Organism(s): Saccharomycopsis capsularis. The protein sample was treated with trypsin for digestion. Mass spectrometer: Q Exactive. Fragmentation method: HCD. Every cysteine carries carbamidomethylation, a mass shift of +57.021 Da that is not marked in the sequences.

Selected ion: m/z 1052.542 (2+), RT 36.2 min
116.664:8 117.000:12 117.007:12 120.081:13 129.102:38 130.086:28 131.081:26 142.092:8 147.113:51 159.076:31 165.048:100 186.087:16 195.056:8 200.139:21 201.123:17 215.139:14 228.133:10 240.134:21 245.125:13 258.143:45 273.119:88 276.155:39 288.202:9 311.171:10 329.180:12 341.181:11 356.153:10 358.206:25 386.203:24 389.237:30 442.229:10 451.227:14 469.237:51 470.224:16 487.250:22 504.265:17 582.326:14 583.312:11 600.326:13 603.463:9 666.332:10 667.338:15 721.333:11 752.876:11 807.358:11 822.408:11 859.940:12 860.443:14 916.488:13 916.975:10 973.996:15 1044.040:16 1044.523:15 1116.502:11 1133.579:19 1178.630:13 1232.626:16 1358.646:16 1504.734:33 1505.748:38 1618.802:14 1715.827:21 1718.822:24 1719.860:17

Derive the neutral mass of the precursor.
Computed: 2103.069 Da. Method: (m/z − 1.00728) × 2.

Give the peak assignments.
{"273.119": "b3", "469.237": "b5-H2O", "147.113": "y1", "258.143": "y2-H2O", "276.155": "y2", "1505.748": "y14 isotope", "129.102": "y1-H2O", "1504.734": "y14", "159.076": "b2", "389.237": "y3", "130.086": "y1-NH3", "131.081": "a2", "358.206": "a4", "386.203": "b4", "487.250": "b5", "200.139": "NI-CO internal", "1715.827": "b17", "1133.579": "y10", "201.123": "IS internal", "504.265": "y4", "1044.040": "precursor-NH3^2", "1232.626": "y11", "470.224": "b5-NH3", "186.087": "AN internal", "860.443": "y16^2 isotope", "582.326": "b6-H2O", "215.139": "IT internal", "916.488": "y17^2", "245.125": "a3", "600.326": "b6", "859.940": "y16^2", "329.180": "NIT internal", "752.876": "y14^2", "583.312": "b6-NH3", "807.358": "y7", "311.171": "NIT-H2O internal", "228.133": "NI internal"}

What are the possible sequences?
SANITISNAVGRLSSEDIEK
Confidence: 99%
Other possibilities: nothing close

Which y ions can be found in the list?
y1, y2, y3, y4, y7, y10, y11, y14, y16 and y17.

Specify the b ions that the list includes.
b2, b3, b4, b5, b6 and b17.

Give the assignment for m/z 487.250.
m/z 487.250 is assigned as b5, that is, the first 5 residues (SANIT), charge 1+.